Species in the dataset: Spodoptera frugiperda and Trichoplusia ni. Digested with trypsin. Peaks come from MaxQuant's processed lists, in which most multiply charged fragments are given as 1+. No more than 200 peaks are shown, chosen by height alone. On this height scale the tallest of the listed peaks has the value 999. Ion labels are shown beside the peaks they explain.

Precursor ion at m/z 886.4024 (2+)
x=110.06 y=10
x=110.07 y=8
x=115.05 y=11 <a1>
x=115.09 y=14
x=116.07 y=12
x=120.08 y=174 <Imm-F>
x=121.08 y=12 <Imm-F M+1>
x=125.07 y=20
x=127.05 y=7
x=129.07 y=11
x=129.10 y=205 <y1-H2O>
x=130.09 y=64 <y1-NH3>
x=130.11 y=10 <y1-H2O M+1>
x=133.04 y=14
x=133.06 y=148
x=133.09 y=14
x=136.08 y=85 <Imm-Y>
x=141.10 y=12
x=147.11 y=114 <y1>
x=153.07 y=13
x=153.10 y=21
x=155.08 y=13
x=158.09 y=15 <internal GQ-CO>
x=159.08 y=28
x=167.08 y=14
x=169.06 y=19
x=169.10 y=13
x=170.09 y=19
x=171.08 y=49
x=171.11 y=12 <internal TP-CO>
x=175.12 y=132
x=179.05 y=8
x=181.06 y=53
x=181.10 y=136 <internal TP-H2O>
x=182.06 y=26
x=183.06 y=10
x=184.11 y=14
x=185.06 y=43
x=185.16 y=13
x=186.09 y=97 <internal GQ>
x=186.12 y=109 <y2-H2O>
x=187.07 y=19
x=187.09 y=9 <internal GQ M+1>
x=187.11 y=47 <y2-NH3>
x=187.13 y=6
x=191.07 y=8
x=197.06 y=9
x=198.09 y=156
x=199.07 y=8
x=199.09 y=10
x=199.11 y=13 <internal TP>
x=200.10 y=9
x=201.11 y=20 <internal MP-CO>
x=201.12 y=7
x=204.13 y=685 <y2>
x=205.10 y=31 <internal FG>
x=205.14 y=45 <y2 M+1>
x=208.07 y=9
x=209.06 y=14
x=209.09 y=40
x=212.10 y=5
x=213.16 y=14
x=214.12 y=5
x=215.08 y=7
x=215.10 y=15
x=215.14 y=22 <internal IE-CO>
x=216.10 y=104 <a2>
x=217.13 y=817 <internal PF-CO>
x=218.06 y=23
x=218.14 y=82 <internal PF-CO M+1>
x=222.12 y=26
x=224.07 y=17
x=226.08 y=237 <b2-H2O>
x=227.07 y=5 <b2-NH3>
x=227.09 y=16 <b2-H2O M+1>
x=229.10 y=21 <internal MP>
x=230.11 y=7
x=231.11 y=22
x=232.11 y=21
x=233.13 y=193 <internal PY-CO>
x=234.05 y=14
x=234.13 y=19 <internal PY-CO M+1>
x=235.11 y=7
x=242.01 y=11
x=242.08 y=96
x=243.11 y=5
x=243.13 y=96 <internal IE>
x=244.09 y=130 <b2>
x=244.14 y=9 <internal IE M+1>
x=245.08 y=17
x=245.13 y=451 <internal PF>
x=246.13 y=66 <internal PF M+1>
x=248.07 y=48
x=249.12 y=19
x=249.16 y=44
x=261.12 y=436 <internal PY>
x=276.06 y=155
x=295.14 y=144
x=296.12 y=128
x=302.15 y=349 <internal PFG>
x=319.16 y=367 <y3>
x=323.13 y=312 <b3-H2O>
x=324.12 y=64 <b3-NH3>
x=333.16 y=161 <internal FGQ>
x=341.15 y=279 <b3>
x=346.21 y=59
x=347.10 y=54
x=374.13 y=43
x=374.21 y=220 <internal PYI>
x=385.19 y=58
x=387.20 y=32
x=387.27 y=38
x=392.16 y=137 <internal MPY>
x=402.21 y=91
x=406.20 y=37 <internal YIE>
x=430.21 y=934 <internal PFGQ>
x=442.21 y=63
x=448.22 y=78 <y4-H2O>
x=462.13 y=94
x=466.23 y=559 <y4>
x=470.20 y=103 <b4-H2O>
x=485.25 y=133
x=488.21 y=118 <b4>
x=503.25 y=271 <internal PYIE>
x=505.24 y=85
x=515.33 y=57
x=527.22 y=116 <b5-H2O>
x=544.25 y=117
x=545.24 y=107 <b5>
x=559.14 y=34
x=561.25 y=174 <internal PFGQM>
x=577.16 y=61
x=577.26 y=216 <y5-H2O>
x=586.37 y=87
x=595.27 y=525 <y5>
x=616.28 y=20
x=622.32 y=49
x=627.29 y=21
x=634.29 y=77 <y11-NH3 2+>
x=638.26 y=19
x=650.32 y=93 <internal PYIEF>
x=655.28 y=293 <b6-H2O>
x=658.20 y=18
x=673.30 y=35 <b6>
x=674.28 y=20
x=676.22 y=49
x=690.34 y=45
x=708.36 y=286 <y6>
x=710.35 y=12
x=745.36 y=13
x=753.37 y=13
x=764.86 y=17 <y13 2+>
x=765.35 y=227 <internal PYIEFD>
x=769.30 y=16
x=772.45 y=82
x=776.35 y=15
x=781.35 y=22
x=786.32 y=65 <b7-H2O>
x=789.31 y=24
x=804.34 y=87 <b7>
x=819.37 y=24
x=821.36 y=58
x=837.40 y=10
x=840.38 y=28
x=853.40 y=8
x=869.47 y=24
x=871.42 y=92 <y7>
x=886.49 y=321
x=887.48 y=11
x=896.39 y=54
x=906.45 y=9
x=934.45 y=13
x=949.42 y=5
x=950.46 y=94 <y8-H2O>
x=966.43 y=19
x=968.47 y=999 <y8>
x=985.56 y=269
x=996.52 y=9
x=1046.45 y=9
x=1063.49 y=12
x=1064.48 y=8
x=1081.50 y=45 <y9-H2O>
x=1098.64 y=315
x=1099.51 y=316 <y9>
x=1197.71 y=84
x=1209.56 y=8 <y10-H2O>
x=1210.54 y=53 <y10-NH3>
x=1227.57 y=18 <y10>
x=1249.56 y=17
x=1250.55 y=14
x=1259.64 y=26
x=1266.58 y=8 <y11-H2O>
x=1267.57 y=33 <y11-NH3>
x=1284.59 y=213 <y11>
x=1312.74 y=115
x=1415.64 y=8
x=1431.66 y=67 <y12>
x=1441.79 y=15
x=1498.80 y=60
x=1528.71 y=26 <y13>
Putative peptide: [Formyl]-NTPFGQMPYIEFDGK - 85%
Explained intensity: 72%
Precursor neutral mass: 1770.790 Da